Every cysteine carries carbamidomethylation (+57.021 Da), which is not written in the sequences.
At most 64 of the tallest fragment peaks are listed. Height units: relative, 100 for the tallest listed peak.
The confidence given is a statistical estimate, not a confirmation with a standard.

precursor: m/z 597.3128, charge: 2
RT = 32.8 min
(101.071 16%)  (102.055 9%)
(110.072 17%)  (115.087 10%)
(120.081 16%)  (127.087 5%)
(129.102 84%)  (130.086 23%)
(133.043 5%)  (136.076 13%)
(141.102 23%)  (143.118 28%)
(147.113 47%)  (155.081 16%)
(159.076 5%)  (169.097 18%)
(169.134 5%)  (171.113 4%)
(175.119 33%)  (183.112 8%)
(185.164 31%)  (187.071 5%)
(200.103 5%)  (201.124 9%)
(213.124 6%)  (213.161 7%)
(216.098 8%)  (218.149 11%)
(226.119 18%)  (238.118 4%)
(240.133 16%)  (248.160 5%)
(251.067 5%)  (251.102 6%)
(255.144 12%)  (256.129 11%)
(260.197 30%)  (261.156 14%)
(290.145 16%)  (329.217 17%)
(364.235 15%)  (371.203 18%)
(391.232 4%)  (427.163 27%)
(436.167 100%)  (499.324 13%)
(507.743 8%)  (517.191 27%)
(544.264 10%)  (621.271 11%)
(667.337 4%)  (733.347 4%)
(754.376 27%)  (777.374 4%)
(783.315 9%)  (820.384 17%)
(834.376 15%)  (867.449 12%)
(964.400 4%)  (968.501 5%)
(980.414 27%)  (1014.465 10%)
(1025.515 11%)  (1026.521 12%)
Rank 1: APGTISYSQAAK
Probability correct: 0.99
PTMs: none
Formula: C52H84N14O18
Calculated mass: 1192.6088 Da
Species: Chlorella vulgaris
Precursor neutral mass: 1192.611 Da
Stretches of unproven order: A1-P2, Y7-S8, Q9-A10
Annotation:
| m/z | ion |
|---|---|
| 101.071 | immonium Q |
| 129.102 | y1-H2O |
| 130.086 | y1-NH3 |
| 136.076 | immonium Y |
| 141.102 | a2 |
| 147.113 | y1 |
| 169.097 | b2 |
| 201.124 | y2-NH3 |
| 218.149 | y2 |
| 226.119 | b3 |
| 238.118 | int. PGT-H2O |
| 256.129 | int. PGT |
| 667.337 | y6 |
| 754.376 | y7 |
| 777.374 | b8 |
| 867.449 | y8 |
| 968.501 | y9 |
| 1025.515 | y10 |
| 1026.521 | y10 13C |

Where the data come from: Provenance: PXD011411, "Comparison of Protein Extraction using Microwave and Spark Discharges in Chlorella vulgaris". This sample is of Chlorella vulgaris origin. Digest: trypsin. Note that the data were acquired on Q Exactive with HCD fragmentation.